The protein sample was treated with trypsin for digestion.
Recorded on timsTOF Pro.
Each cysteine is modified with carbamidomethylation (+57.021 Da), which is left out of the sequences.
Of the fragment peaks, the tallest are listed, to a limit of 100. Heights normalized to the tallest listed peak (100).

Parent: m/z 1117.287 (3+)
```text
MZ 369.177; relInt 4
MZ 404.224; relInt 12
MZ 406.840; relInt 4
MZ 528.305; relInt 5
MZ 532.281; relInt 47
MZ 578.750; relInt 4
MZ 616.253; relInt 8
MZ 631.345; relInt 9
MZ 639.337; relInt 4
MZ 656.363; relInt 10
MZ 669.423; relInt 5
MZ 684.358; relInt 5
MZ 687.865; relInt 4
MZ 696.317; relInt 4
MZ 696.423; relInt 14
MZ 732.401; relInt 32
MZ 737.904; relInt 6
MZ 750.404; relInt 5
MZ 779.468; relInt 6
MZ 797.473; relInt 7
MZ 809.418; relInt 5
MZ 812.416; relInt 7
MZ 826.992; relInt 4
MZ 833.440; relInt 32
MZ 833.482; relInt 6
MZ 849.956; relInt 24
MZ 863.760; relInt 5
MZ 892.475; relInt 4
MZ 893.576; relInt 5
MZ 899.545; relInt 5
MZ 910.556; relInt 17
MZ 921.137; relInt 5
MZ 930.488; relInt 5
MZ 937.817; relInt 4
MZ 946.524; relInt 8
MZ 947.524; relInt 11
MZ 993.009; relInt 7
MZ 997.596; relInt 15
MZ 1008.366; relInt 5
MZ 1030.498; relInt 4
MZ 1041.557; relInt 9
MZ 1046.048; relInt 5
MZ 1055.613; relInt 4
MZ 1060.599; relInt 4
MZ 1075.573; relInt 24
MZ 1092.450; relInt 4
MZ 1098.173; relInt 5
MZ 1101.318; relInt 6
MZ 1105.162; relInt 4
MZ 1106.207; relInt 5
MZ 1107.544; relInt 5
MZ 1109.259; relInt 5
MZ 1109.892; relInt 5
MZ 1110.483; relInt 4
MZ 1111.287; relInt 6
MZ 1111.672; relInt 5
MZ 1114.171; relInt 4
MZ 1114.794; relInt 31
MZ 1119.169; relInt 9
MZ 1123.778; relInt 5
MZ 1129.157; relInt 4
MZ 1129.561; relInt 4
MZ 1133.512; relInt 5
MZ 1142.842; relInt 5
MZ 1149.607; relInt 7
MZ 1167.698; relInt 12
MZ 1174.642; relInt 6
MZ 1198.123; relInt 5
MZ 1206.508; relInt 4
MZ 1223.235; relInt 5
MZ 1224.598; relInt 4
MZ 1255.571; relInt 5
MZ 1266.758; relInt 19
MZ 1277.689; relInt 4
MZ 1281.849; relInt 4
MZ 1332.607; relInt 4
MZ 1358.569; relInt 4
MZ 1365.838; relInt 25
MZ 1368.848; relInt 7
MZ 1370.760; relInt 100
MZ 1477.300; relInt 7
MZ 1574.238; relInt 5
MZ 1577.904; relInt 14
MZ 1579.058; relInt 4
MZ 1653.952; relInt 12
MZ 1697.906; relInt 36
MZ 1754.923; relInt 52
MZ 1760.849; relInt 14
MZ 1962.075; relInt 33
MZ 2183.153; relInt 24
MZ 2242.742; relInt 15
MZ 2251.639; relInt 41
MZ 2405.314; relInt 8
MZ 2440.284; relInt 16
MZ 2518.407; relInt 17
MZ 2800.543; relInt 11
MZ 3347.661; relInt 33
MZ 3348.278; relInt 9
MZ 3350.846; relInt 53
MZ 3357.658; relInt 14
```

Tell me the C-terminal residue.
Arginine (R)

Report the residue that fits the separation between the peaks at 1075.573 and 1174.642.
The gap comes to 99.069. The residue that fits is valine (V), residue mass 99.068.

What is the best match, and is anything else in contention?
VIVSPLSTLSGIVVTEGPTEPVVEITTVQTQR
Chance of being right: 0.99

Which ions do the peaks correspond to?
1370.76	y12
1754.92	y16
532.28	y4
1697.91	y15
1962.08	b20-H2O
732.40	y6
833.44	y7
1365.84	b14
2183.15	y20
1075.57	y9
1266.76	b13
910.56	b9
2440.28	y23
997.60	b10
1577.90	b16-H2O
696.42	b7
404.22	y3
1167.70	b12
2800.54	b28-H2O
631.35	y5
946.52	y8
797.47	b8
993.01	y18(2+)
1111.29	precursor-H2O(3+)
779.47	b8-H2O
1174.64	y10
750.40	y13(2+)

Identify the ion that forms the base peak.
m/z 1370.760 is assigned as y12, that is, the last 12 residues (PVVEITTVQTQR), charge 1+.

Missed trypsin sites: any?
Missed sites: 0.

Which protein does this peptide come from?
Collagen alpha-3(VI) chain isoform X1 (LOC106581666, A0A1S3NVS2, Salmo salar), residues 407 to 438.